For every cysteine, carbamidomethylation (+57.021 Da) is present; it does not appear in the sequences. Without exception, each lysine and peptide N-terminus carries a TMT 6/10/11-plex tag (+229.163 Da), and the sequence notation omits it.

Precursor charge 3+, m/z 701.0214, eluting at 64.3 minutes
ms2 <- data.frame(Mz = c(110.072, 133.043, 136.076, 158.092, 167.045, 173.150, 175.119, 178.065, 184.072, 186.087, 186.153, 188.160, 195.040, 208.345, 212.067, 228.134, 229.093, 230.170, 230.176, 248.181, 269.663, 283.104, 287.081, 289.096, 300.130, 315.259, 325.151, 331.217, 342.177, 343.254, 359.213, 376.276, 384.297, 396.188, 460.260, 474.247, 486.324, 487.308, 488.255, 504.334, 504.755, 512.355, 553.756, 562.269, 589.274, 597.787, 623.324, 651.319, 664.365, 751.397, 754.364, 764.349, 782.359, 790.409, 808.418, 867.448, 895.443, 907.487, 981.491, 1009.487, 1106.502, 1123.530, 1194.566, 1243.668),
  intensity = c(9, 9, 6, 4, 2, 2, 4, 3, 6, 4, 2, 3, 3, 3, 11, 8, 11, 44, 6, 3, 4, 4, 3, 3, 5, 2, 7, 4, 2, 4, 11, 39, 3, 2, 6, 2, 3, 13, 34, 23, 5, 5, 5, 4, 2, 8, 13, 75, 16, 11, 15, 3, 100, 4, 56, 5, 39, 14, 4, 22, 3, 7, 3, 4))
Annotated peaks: 376.28 is y1 +K, 504.33 is y2 +Q, 664.37 is y3 +C, 751.40 is y4 +S, 808.42 is y5 +G, 907.49 is y6 +V, 359.21 is b1 +E, 488.26 is b2 +E, 651.32 is b3 +Y, 782.36 is b4 +M, 895.44 is b5 +L, 1009.49 is b6 +N, 1123.53 is b7 +N, 1194.57 is b8 +A, 486.32 is y2-18, 487.31 is y2-17, 790.41 is y5-18, 764.35 is b4-18, 1106.50 is b7-17, 331.22 is a1, 460.26 is a2, 623.32 is a3, 754.36 is a4, 867.45 is a5, 981.49 is a6, 158.09 is int NA-28, 186.09 is int NA, 228.13 is int LN, 229.09 is int NN, 289.10 is int CQ, 300.13 is int NNA, 342.18 is int LNN, 133.04 is immonium C(cam), 136.08 is immonium Y, 230.17 is intact tag
Candidates, best first:
#1 EEYMLNNAVGSCQK (99%)
Modified residues: only the fixed ones | Molecular formula: C83[13C]8H147N21[15N]2O29S2 | Mass error: +1.8 ppm | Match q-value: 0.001 | Protein: 3-hydroxyisobutyryl-CoA hydrolase, mitochondrial (HIBCH, Q6NVY1) | Protein positions: 120-133 | Organism: Homo sapiens | Neutral mass: 2100.042 Da | Residues the ladder does not order: none

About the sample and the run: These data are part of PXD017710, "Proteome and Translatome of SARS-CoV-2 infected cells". Sample from Homo sapiens. Recorded for this sample: run type: fraction series; material: cells; fraction: 4. The digestion used trypsin. Run on Q Exactive HF, fragmented with HCD.